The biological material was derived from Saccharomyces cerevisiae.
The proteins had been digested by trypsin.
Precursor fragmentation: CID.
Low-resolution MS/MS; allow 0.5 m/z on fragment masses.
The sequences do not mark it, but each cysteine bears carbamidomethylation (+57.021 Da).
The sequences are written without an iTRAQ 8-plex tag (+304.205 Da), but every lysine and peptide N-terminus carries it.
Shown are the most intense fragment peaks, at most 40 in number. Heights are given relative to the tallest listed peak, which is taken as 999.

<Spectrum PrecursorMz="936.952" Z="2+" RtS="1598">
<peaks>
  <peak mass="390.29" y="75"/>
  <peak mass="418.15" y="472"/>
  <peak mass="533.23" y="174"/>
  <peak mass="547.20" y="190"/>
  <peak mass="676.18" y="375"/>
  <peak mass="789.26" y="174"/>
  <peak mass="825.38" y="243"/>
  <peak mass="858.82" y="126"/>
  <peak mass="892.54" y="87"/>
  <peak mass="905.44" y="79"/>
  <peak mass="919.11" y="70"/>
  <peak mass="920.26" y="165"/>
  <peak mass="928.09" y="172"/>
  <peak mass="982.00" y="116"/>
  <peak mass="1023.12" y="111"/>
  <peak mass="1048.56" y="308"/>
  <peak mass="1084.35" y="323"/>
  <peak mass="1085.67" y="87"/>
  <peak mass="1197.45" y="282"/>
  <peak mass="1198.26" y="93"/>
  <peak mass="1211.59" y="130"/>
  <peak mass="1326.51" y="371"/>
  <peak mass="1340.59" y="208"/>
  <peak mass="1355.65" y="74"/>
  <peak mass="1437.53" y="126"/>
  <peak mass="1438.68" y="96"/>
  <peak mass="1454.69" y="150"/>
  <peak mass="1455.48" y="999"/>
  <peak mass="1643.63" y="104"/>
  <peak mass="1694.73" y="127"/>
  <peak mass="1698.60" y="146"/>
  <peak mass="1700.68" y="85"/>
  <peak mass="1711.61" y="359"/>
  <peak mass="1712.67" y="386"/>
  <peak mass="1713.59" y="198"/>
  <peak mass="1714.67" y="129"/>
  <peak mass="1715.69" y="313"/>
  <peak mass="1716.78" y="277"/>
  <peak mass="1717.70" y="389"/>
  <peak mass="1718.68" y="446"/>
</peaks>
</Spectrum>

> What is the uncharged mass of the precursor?
Computed: 1871.889 Da. Method: (m/z − 1.00728) × 2.

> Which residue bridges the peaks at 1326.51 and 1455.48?
The spacing of 128.97 matches glutamate (E), whose residue mass is 129.04.

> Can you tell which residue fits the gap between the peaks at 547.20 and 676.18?
The spacing of 128.98 matches glutamate (E), whose residue mass is 129.04.

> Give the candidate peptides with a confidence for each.
LEELMQYEDNER
Reliability: very high, 99%
Competing matches: nothing close

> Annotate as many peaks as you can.
y4: 533.23
y6 +YE: 825.38
y8 +MQ: 1084.35
y9 +L: 1197.45
y10 +E: 1326.51
y11 +E: 1455.48
b2 +LE: 547.20
b3 +E: 676.18
b4 +L: 789.26
b5 +M: 920.26
b6 +Q: 1048.56
b7 +Y: 1211.59
b8 +E: 1340.59
b11 +DNE: 1698.60
a1: 390.29
a5: 892.54
y3 or b1: 418.15
b9-H2O or y11-H2O: 1437.53
p-H2O²⁺: 928.09
y9 13C: 1198.26